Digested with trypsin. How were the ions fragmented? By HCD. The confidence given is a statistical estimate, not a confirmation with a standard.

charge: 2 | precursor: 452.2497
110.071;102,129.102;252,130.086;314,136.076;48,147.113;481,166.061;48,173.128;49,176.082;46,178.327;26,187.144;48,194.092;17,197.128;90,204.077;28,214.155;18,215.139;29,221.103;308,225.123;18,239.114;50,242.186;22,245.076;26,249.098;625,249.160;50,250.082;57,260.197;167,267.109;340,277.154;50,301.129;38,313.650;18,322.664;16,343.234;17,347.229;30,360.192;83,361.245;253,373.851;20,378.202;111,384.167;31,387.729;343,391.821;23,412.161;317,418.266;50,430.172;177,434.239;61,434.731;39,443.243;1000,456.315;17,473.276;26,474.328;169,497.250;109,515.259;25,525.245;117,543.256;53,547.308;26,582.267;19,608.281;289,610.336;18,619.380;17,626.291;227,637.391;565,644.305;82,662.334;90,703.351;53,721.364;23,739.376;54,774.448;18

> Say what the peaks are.
y1: 147.11
y2: 260.20
y3: 361.25
y4: 474.33
y5: 637.39
y6: 774.45
y6^2: 387.73
b2: 267.11
b3: 430.17
b4: 543.26
b5: 644.31
y1-H2O: 129.10
y1-NH3: 130.09
y2-H2O: 242.19
y3-H2O: 343.23
y4-H2O: 456.32
y5-H2O: 619.38
b2-H2O: 249.10
b3-H2O: 412.16
b4-H2O: 525.25
b5-H2O: 626.29
b5-H2O^2: 313.65
b6-H2O: 739.38
a2: 239.11
a4: 515.26
precursor-H2O^2: 443.24
int. IT-CO: 187.14
int. IT-H2O: 197.13
int. IT: 215.14
int. YI-CO: 249.16
int. YI: 277.15
int. HY: 301.13
int. YIT-H2O: 360.19
int. YIT: 378.20
imm H: 110.07
imm Y: 136.08

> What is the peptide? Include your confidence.
1) EHYITIK 0.99

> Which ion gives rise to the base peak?
The ion observed at m/z 443.243 is precursor-H2O^2. It represents the whole peptide after loss of water.

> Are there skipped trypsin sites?
Count: 0.